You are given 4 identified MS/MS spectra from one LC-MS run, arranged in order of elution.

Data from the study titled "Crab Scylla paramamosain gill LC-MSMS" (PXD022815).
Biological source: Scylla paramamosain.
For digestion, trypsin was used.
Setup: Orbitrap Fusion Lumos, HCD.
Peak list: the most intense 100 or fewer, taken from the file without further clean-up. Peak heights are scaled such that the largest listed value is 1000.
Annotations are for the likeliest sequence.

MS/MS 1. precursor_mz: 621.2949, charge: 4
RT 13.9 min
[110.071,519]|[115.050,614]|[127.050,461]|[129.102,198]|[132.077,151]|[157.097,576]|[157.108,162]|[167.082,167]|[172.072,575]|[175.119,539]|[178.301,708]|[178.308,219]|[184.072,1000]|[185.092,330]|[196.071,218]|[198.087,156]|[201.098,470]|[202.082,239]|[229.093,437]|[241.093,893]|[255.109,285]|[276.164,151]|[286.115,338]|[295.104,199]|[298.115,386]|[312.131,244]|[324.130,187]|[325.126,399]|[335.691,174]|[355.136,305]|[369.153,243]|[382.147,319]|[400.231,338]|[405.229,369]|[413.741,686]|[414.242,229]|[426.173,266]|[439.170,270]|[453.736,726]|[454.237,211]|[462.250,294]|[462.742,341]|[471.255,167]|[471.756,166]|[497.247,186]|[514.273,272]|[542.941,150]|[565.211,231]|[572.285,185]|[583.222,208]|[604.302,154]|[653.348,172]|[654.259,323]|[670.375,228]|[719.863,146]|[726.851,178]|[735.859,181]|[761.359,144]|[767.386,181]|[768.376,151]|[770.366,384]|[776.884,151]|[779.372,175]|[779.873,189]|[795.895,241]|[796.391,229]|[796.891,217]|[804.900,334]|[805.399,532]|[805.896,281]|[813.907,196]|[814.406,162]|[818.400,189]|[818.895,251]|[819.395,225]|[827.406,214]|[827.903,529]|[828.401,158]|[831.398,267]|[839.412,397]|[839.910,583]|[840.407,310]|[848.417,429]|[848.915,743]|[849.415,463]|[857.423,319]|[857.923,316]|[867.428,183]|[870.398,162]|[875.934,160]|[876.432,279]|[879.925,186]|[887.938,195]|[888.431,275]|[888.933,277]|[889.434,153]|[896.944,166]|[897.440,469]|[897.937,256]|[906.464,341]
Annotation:
m/z 175.119: y1
m/z 400.231: y3
m/z 514.273: y4
m/z 670.375: y5
m/z 335.691: y5++
m/z 413.741: y6++
m/z 276.164: y6+++
m/z 471.255: y7++
m/z 813.907: y16++
m/z 542.941: y16+++
m/z 857.423: y17++
m/z 604.302: y18+++
m/z 115.050: b2
m/z 172.072: b3
m/z 229.093: b4
m/z 286.115: b5
m/z 157.108: y1-H2O
m/z 497.247: y4-NH3
m/z 653.348: y5-NH3
m/z 405.229: y6-NH3++
m/z 462.250: y7-H2O++
m/z 462.742: y7-NH3++
m/z 719.863: y13-NH3++
m/z 776.884: y15-NH3++
m/z 804.900: y16-H2O++
m/z 805.399: y16-NH3++
m/z 848.417: y17-H2O++
m/z 848.915: y17-NH3++
m/z 896.944: y18-H2O++
m/z 897.440: y18-NH3++
m/z 325.126: b6-H2O
m/z 382.147: b7-H2O
m/z 439.170: b8-H2O
m/z 583.222: b10-H2O
m/z 654.259: b11-H2O
m/z 201.098: a4
m/z 184.072: int GGS-H2O
m/z 202.082: int GGS
m/z 414.242: y6++ iso1
m/z 471.756: y7++ iso1
m/z 805.896: y16-NH3++ iso1
m/z 814.406: y16++ iso1
m/z 849.415: y17-NH3++ iso1
m/z 857.923: y17++ iso1
m/z 897.937: y18-NH3++ iso1
Peptide call: GGGGGGGGGSAPSGGGGGATIDDRRNPQR
Conf.: 0.90
Chemical formula: C95H156N40O39; Mass error: +2.1 ppm; Source protein: RRM domain-containing protein (O3P69_010246, A0AAW0TSG2); Precursor neutral mass: 2481.150 Da; Stretches of unproven order: G6-A11, G14-D22, P27-Q28

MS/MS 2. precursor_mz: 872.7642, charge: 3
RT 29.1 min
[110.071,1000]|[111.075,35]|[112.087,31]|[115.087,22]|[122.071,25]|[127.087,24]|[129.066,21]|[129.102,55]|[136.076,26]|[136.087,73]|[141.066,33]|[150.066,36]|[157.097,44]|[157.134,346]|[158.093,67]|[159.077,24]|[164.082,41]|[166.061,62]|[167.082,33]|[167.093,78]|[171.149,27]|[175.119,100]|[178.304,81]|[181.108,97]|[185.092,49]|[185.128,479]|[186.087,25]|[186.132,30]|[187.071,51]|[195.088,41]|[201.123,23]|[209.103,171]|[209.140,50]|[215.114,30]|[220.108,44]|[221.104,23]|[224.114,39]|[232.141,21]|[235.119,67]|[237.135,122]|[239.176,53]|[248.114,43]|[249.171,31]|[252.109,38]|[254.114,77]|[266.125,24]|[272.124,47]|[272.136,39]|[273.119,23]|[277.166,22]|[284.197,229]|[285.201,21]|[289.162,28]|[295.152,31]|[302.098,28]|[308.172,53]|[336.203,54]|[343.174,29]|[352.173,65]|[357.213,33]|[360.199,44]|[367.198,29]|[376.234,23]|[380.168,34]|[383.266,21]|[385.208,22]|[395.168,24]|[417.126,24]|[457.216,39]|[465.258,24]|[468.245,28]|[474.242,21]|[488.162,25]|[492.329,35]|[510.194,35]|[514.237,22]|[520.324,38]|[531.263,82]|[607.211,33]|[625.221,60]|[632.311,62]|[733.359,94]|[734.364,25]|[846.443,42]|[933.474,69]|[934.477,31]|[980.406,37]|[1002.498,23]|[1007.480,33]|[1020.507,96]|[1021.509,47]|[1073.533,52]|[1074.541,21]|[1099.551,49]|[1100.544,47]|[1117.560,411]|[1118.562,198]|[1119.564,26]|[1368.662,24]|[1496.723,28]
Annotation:
m/z 175.119: y1
m/z 232.141: y2
m/z 289.162: y3
m/z 360.199: y4
m/z 474.242: y5
m/z 531.263: y6
m/z 632.311: y7
m/z 733.359: y8
m/z 846.443: y9
m/z 933.474: y10
m/z 1020.507: y11
m/z 1117.560: y12
m/z 1368.662: y15
m/z 1496.723: y17
m/z 185.128: b2
m/z 284.197: b3
m/z 383.266: b4
m/z 520.324: b5
m/z 1007.480: b10
m/z 158.093: y1-NH3
m/z 215.114: y2-NH3
m/z 272.136: y3-NH3
m/z 343.174: y4-NH3
m/z 457.216: y5-NH3
m/z 514.237: y6-NH3
m/z 1002.498: y11-H2O
m/z 1099.551: y12-H2O
m/z 157.134: a2
m/z 492.329: a5
m/z 129.066: int AG
m/z 141.066: int TG-H2O
m/z 157.097: int PS-CO
m/z 159.077: int TG
m/z 167.082: int PS-H2O
m/z 167.093: int GH-CO
m/z 181.108: int HA-CO
m/z 185.092: int PS
m/z 186.087: int NA
m/z 187.071: int GE
m/z 195.088: int GH
m/z 201.123: int SL
m/z 209.103: int HA
m/z 209.140: int VH-CO
m/z 235.119: int HP
m/z 237.135: int VH
m/z 252.109: int GGH
m/z 254.114: int PSS-H2O
m/z 266.125: int HAG
m/z 272.124: int PSS
m/z 273.119: int TGN
m/z 302.098: int GED
m/z 308.172: int VHA
m/z 336.203: int VVH
m/z 385.208: int PSSL
m/z 395.168: int HAGE
m/z 417.126: int GEDD
m/z 110.071: immonium H
m/z 112.087: immonium R-NH3
m/z 111.075: immonium H iso1
m/z 186.132: b2 iso1
m/z 285.201: b3 iso1
m/z 734.364: y8 iso1
m/z 934.477: y10 iso1
m/z 1021.509: y11 iso1
m/z 1118.562: y12 iso1
m/z 1119.564: y12 iso2
Peptide call: AIVVHAGEDDLGAGGHPSSLTTGNAGGR
Conf.: 0.99
Chemical formula: C108H174N36O40; Mass error: +0.8 ppm; Source protein: superoxide dismutase (O3P69_010509, A0AAW0TTE9); Precursor neutral mass: 2615.271 Da; Stretches of unproven order: A1-I2, A6-D10, G12-A13, G14-H16

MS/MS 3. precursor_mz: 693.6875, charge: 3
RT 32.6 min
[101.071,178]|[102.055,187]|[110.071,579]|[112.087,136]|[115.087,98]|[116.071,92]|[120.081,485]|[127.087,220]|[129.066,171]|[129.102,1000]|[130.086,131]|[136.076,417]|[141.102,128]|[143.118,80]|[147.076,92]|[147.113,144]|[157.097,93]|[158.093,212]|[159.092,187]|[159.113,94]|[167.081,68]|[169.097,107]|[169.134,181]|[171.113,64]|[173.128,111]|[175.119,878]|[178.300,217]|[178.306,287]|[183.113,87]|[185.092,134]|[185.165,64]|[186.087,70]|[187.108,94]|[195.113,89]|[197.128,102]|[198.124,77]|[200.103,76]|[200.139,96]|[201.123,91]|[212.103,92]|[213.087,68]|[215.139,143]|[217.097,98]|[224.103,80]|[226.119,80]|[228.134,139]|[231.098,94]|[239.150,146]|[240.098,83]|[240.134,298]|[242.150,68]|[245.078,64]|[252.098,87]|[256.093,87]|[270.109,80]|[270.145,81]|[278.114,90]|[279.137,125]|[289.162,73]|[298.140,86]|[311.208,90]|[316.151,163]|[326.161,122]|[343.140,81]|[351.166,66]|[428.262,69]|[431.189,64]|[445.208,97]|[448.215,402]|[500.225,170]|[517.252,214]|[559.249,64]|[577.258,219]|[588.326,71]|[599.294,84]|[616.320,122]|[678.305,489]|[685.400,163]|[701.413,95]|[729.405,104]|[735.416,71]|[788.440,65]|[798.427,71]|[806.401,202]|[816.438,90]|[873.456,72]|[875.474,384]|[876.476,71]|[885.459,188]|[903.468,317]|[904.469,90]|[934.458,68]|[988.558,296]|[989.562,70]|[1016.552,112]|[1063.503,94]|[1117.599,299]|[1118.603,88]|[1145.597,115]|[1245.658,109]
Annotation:
m/z 175.119: y1
m/z 448.215: y4
m/z 577.258: y5
m/z 678.305: y6
m/z 806.401: y7
m/z 934.458: y8
m/z 1063.503: y9
m/z 517.252: b4
m/z 616.320: b5
m/z 729.405: b6
m/z 816.438: b7
m/z 903.468: b8
m/z 1016.552: b9
m/z 1145.597: b10
m/z 158.093: y1-NH3
m/z 431.189: y4-NH3
m/z 559.249: y5-H2O
m/z 343.140: b3-H2O
m/z 500.225: b4-NH3
m/z 599.294: b5-NH3
m/z 798.427: b7-H2O
m/z 885.459: b8-H2O
m/z 147.076: a2
m/z 588.326: a5
m/z 701.413: a6
m/z 788.440: a7
m/z 875.474: a8
m/z 988.558: a9
m/z 1117.599: a10
m/z 101.071: immonium Q
m/z 102.055: immonium E
m/z 112.087: immonium R-NH3
m/z 159.092: immonium W
m/z 876.476: a8 iso1
m/z 904.469: b8 iso1
m/z 989.562: a9 iso1
m/z 1118.603: a10 iso1
Peptide call: SSWRVISSIEQKTEGSER
Conf.: 0.99
Chemical formula: C87H143N27O32; Mass error: +0.7 ppm; Precursor neutral mass: 2078.041 Da; Stretches of unproven order: S1-R4, G15-E17

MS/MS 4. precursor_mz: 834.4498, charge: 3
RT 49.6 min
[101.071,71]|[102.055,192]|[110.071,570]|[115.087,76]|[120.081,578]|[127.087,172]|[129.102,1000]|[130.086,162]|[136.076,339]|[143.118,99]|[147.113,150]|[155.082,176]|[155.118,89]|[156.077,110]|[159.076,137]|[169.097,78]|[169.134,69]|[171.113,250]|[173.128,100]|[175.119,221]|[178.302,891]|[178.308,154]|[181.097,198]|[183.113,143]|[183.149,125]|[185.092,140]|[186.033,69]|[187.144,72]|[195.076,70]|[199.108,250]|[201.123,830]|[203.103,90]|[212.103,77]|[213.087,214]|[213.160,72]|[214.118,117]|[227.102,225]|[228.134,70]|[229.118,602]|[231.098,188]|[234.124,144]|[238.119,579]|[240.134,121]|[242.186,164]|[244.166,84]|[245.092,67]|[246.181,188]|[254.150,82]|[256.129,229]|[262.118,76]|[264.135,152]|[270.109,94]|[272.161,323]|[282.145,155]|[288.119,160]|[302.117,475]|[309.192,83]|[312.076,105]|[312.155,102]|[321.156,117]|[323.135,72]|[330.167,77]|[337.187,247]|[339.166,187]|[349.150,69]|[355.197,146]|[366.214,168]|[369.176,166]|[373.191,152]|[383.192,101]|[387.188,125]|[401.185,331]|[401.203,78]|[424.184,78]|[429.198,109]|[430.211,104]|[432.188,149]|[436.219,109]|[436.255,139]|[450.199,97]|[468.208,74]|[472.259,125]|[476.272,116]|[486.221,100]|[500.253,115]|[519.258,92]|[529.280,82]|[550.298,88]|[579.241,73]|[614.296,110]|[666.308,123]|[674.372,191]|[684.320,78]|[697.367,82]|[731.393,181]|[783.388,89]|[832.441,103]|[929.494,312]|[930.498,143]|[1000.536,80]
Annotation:
m/z 147.113: y1
m/z 246.181: y2
m/z 476.272: y4
m/z 674.372: y6
m/z 731.393: y7
m/z 832.441: y8
m/z 929.494: y9
m/z 1000.536: y10
m/z 229.118: b2
m/z 330.167: b3
m/z 387.188: b4
m/z 129.102: y1-H2O
m/z 130.086: y1-NH3
m/z 312.155: b3-H2O
m/z 369.176: b4-H2O
m/z 201.123: a2
m/z 238.119: int PTG-H2O
m/z 254.150: int TGI-H2O
m/z 256.129: int PTG
m/z 270.109: int ETG-H2O
m/z 272.161: int TGI
m/z 288.119: int ETG
m/z 302.117: int PGM[Oxidation]
m/z 401.185: int PGM[Oxidation]V
m/z 401.203: int ETGI
m/z 429.198: int PTTE
m/z 430.211: int KPGM[Oxidation]
m/z 500.253: int PGM[Oxidation]VV
m/z 614.296: int PGM[Oxidation]VVN
m/z 102.055: immonium E
m/z 120.081: immonium F
m/z 930.498: y9 iso1
Peptide call: VETGILKPGM[Oxidation]VVNFAPTGPTTEVK
Conf.: 0.90
Chemical formula: C112H185N27O35S; Mass error: +1.1 ppm; Precursor neutral mass: 2500.328 Da; Stretches of unproven order: V1-E2, I5-F14, P19-T20, T21-E22